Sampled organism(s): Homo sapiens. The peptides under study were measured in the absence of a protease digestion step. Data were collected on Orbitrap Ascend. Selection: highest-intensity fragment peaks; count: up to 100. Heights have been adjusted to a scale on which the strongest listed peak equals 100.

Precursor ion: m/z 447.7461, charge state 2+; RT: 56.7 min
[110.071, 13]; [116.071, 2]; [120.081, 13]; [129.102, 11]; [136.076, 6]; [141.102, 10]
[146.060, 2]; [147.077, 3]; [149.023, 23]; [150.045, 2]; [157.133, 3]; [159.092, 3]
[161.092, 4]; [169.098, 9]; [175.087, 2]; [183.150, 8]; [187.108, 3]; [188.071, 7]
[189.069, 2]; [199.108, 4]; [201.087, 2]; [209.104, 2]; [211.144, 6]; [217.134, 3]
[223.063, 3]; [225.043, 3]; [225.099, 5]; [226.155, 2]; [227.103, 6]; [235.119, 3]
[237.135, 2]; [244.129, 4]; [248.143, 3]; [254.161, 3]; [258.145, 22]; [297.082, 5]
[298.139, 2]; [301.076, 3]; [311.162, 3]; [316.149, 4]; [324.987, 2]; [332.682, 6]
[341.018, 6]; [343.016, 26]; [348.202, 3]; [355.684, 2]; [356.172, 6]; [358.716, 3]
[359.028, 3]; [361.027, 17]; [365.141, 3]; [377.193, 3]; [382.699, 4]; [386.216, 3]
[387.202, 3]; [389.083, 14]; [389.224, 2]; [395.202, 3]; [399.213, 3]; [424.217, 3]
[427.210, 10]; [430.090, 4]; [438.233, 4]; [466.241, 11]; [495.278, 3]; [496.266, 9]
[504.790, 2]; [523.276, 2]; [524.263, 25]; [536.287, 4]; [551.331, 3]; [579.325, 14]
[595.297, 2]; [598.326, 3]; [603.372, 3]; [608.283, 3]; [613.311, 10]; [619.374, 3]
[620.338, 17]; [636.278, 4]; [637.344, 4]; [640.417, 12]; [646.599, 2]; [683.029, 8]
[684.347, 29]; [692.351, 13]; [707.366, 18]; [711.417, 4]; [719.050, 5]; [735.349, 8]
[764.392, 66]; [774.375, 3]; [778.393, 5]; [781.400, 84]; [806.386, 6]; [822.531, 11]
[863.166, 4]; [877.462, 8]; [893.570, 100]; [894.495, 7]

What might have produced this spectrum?
LPAFAHPAA
Estimated probability: 99%
Runners-up: none

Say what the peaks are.
110.071 = immonium H, 120.081 = immonium F, 161.092 = y2, 183.150 = a2, 211.144 = b2, 258.145 = y3, 356.172 = internal FAH, 377.193 = y4-18, 387.202 = internal PAFA, 395.202 = y4, 427.210 = internal AFAH, 466.241 = y5, 524.263 = internal PAFAH, 613.311 = y6, 637.344 = b6, 684.347 = y7, 781.400 = y8

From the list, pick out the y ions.
y2, y3, y4, y5, y6, y7 and y8.

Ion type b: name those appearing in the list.
b2 and b6.

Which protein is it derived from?
Intersectin-1 (ITSN1, Q15811), residues 169 to 177.

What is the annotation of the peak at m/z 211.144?
m/z 211.144: b2, the first 2 residues (LP), charge 1+.